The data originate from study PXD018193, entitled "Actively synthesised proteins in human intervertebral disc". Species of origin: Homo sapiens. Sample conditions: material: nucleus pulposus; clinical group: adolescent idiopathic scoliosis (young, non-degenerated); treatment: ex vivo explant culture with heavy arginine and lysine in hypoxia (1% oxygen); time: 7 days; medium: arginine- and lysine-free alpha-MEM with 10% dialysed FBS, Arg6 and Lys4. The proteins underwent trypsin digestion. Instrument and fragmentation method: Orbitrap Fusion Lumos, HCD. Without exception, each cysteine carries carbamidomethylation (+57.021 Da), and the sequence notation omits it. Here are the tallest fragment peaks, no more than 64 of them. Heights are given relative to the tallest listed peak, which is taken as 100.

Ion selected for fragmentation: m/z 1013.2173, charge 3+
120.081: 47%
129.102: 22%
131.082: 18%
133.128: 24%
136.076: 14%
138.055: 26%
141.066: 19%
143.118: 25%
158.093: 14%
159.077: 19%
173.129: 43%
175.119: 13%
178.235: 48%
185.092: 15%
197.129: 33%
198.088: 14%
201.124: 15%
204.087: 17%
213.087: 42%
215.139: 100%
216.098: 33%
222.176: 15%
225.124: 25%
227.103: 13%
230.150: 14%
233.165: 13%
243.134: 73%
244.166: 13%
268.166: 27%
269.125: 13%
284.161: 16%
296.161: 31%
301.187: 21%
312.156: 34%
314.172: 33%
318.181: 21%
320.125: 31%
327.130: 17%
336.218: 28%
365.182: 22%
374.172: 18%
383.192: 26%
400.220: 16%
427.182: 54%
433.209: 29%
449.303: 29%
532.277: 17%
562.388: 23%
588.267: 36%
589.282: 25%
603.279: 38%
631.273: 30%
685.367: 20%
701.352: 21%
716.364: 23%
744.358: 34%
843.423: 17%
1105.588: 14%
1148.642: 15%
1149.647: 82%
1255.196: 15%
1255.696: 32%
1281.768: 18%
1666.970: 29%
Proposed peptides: {"ELASQPDVDGFLVGGASLK[+4.0251]PEFVDIINAK[+4.0251]": "90%"}
Calculated monoisotopic mass: 3036.6259 Da | Precursor mass error: +1.4 ppm | Bond coverage: 10 of 28 | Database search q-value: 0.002 | Protein: Triosephosphate isomerase (TPI1, P60174) | Position in protein: 220-248 | Organism: Homo sapiens
What each peak is: [(120.081, "imm F"), (133.128, "y1-H2O"), (198.088, "GAS-H2O internal"), (215.139, "a2"), (216.098, "GAS internal"), (222.176, "y2"), (225.124, "b2-H2O"), (243.134, "b2"), (296.161, "b3-H2O"), (312.156, "PDV internal"), (314.172, "b3"), (318.181, "GFL internal"), (320.125, "DGF internal"), (336.218, "y3"), (374.172, "PEF internal"), (383.192, "b4-H2O"), (400.220, "LASQ internal"), (427.182, "PDVD internal"), (433.209, "DGFL internal"), (449.303, "y4"), (562.388, "y5"), (588.267, "PEFVD internal"), (631.273, "PDVDGF internal"), (701.352, "PEFVDI internal"), (1149.647, "y10"), (1255.196, "y24²⁺"), (1255.696, "y24²⁺+i"), (1281.768, "y11"), (1666.970, "y16")]